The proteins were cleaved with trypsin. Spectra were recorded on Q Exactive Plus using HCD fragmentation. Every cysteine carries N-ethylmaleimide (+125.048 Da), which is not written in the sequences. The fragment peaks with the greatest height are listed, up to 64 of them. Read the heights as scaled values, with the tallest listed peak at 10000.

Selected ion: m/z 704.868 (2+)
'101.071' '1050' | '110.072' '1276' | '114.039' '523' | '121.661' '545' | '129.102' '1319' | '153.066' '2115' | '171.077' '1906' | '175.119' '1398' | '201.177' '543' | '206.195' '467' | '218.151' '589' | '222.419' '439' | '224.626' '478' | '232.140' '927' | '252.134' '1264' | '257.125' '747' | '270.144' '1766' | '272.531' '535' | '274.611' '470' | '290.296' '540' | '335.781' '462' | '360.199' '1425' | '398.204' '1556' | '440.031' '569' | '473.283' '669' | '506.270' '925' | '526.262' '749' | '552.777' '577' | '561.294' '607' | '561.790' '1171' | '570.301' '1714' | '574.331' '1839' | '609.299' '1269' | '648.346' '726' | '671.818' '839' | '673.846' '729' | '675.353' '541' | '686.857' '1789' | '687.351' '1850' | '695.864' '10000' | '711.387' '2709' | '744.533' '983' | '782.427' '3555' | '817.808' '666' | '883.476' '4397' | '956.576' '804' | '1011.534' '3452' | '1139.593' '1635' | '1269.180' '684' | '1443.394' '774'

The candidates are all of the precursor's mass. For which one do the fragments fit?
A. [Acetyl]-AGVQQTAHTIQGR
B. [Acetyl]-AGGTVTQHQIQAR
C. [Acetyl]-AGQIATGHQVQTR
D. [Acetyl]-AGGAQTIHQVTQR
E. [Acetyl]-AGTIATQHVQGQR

Candidate A, [Acetyl]-AGVQQTAHTIQGR. b and y ions that find a matching peak: 17 for A, 3 for B, 3 for C, 3 for D and 4 for E.

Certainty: good, 90%
Marked peaks: 695.864 [precursor-18^2+] | 883.476 [y8] | 782.427 [y7] | 1011.534 [y9] | 711.387 [y6] | 153.066 [b2-18] | 171.077 [b2] | 574.331 [y5] | 270.144 [b3] | 570.301 [y10^2+] | 1139.593 [y10] | 398.204 [b4] | 360.199 [y3] | 175.119 [y1] | 110.072 [immonium H] | 609.299 [b6-18] | 252.134 [b3-18] | 561.790 [y10-17^2+] | 101.071 [immonium Q] | 232.140 [y2] | 506.270 [y9^2+] | 526.262 [b5] | 257.125 [QQ internal] | 648.346 [y12^2+] | 473.283 [y4] | 561.294 [y10-18^2+]